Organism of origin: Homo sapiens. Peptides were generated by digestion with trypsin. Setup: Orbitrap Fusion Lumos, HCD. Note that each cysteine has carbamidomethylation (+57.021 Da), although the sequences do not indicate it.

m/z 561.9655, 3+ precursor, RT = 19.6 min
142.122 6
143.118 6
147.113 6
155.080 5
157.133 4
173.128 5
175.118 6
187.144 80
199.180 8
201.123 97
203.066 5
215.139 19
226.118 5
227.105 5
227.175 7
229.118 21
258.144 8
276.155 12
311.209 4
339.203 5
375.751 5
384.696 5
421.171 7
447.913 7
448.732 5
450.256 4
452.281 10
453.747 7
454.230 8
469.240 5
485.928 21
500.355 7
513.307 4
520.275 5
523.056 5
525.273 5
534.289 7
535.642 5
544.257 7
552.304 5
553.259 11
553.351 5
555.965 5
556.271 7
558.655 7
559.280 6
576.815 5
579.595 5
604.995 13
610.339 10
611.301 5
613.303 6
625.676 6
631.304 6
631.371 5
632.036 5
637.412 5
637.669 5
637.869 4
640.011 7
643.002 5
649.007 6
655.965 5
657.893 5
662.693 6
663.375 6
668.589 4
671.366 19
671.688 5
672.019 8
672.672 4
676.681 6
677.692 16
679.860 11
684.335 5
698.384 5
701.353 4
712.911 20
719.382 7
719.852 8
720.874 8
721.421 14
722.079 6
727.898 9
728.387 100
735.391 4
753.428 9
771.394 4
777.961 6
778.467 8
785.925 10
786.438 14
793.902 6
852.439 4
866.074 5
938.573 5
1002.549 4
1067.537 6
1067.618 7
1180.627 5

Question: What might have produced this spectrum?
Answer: DLPGALDEK[+114.0429]ELIEK (98%)

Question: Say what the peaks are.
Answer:
mz,ion
728.387,y_12^2
201.123,a_2
485.928,y_12^3
229.118,b_2
276.155,y_2
679.860,y_11^2
258.144,y_2-H2O
454.230,b_5
719.382,y_12-H2O^2
147.113,y_1
226.118,int(PGA)
631.371,y_5
555.965,prec-H2O^3
339.203,int(LPGA)
1002.549,y_7